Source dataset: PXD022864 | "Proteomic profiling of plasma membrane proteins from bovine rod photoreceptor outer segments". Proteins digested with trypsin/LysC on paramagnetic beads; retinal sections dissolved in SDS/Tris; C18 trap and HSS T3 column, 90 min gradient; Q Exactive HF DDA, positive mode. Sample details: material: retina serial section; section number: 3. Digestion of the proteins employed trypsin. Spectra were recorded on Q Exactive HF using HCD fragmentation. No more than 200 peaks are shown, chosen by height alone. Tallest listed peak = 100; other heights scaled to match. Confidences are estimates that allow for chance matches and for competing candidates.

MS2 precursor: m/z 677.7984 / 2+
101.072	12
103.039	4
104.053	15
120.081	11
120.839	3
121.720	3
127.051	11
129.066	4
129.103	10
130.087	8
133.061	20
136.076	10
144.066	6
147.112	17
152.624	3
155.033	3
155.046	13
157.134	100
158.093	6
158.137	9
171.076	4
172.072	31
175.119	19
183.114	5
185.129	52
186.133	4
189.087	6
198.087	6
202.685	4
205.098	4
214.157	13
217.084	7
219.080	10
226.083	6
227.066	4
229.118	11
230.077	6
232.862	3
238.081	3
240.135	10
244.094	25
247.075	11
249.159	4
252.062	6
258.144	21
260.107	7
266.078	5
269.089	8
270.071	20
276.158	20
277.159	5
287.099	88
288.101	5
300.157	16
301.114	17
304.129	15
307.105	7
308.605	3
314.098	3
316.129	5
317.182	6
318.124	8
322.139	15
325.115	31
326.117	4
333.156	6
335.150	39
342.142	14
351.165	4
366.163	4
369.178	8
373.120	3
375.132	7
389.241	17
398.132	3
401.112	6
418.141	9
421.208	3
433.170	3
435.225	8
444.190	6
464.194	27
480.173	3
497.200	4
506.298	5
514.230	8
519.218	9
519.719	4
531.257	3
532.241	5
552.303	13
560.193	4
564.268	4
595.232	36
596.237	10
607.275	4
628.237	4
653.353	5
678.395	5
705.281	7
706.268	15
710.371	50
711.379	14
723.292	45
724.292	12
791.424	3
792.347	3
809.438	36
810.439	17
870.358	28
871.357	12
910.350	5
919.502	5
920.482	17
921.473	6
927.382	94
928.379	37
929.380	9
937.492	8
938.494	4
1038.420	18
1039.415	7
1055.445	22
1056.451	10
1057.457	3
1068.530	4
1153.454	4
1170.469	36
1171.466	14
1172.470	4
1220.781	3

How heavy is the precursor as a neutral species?
(m/z − 1.00728) × 2 = 1353.582 Da.

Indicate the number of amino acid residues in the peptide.
Number of residues: 11.

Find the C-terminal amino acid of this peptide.
Arginine, i.e. R.

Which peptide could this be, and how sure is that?
1) ALDQGFQMEC[Carbamidomethyl]R | high, 99%

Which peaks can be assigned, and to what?
101.072 immonium Q
104.053 immonium M
120.081 immonium F
157.134 a(2)
158.093 y(1)-NH3
158.137 a(2) isotope
175.119 y(1)
185.129 b(2)
186.133 b(2) isotope
205.098 int(GF)
229.118 int(LD)
244.094 int(DQ)
260.107 int(QM)
300.157 b(3)
301.114 int(DQG)
318.124 y(2)-NH3
333.156 int(QGF)
335.150 y(2)
464.194 y(3)
519.218 y(8)-H2O 2+
519.719 y(8)-H2O 2+ isotope
595.232 y(4)
596.237 y(4) isotope
705.281 y(5)-H2O
706.268 y(5)-NH3
723.292 y(5)
724.292 y(5) isotope
870.358 y(6)
871.357 y(6) isotope
910.350 y(7)-NH3
927.382 y(7)
928.379 y(7) isotope
929.380 y(7) 2nd isotope
1038.420 y(8)-NH3
1039.415 y(8)-NH3 isotope
1055.445 y(8)
1056.451 y(8) isotope
1057.457 y(8) 2nd isotope
1153.454 y(9)-NH3
1170.469 y(9)
1171.466 y(9) isotope
1172.470 y(9) 2nd isotope
Likely also present: GNDMQVGTYIEK (2+, m/z 677.82): y(1) 147.112, b(2) 172.072, b(3) 287.099, y(3) 389.241, b(4) 418.141, y(4) 552.303, y(5) 653.353, y(6) 710.371, y(7) 809.438